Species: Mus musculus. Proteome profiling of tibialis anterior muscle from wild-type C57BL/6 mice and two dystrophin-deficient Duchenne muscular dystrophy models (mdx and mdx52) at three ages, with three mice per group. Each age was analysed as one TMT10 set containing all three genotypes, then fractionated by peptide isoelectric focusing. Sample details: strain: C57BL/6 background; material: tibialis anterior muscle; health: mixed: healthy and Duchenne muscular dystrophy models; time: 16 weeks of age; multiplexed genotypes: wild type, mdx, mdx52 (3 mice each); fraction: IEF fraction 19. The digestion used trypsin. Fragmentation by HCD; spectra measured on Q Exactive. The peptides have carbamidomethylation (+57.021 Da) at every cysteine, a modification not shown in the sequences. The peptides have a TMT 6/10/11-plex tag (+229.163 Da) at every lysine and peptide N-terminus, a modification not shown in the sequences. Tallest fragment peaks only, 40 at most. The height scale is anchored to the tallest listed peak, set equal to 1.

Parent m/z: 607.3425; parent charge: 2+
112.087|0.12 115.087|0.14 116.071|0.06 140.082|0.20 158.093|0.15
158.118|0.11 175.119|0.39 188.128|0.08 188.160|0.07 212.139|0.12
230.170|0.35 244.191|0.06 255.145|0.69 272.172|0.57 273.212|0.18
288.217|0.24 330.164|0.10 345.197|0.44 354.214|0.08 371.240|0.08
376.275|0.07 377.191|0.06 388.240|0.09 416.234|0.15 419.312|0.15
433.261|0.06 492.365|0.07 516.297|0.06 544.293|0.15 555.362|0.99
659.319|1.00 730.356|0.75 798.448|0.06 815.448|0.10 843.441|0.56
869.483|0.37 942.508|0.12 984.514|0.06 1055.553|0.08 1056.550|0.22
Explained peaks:
  175.119 y1 +R
  272.172 y2 +P
  371.240 y3 +V
  555.362 y5 +AL
  798.448 y7 +QD
  869.483 y8 +A
  345.197 b1 +D
  416.234 b2 +A
  544.293 b3 +Q
  659.319 b4 +D
  730.356 b5 +A
  843.441 b6 +L
  942.508 b7 +V
  158.093 y1-NH3
  255.145 y2-NH3
  354.214 y3-NH3
  388.240 a2
  516.297 a3
  815.448 a6
  112.087 Imm-R-NH3
  230.170 intact tag
Best match: DAQDALVPR
P(correct): 99%
Mods: only the fixed ones
Chemical formula: C49[13C]4H89N14[15N]O17
Precursor error: +3.2 ppm
Cleavages seen: 8 of 8
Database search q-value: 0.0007
Order taken from the database: none